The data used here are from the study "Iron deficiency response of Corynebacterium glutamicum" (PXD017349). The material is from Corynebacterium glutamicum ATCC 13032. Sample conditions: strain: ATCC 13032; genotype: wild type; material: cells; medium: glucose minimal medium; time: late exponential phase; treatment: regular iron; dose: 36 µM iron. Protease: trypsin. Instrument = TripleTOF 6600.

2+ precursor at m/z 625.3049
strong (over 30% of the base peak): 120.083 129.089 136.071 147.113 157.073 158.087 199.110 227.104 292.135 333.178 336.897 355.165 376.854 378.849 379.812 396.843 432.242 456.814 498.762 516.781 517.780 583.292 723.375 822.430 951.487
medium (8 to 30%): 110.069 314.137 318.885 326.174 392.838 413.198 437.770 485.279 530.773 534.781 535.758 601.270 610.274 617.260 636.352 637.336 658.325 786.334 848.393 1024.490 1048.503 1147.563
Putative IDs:
1. NSPEVSGFVGEK - high
Theoretical neutral mass: 1248.5986 Da; Precursor mass error: -2.7 ppm; Share of listed intensity explained: 18%; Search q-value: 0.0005; Source protein: Superfamily II DNA/RNA helicases, SNF2 family (Cgl0739, Q8NSD7); Organism: Corynebacterium glutamicum
Identified fragments: 147.113: y1; 333.178: y3; 432.242: y4; 723.375: y7; 822.430: y8; 951.487: y9; 120.083: F immonium